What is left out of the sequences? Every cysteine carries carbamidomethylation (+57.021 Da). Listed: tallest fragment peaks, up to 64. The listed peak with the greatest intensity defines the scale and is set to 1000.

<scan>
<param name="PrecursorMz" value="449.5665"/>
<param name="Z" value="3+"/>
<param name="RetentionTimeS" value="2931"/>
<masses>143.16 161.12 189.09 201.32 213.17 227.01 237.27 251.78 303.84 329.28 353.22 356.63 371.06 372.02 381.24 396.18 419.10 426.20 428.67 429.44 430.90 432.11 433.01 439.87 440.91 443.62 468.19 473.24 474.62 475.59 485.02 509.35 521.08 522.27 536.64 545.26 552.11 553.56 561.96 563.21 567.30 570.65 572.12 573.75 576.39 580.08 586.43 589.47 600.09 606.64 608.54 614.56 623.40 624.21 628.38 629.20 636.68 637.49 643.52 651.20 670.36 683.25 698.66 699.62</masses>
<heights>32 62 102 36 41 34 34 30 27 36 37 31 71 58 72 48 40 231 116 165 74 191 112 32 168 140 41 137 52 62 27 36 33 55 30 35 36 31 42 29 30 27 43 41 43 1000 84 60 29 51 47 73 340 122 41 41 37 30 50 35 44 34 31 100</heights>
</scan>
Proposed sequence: TSDQIHFFFAK[Label:13C(6)] - confident
Elemental formula: C58[13C]6H89N15O17
Precursor mass error: +1.1 ppm
Bond coverage: 4 of 10
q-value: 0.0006
Neutral mass: 1345.678 Da
Stretches of unproven order: D3-Q4, H6-K11
Peaks accounted for: 580.08 = y9^2+, 623.40 = y10^2+, 189.09 = b2, 432.11 = b4, 545.26 = b5, 443.62 = precursor-H2O^3+

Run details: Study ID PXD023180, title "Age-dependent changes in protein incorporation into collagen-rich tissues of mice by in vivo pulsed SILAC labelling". The sample is from Mus musculus. Proteins were digested with trypsin. Method used for fragmentation: CID. Fragment masses are of low resolution, good to about 0.5 m/z.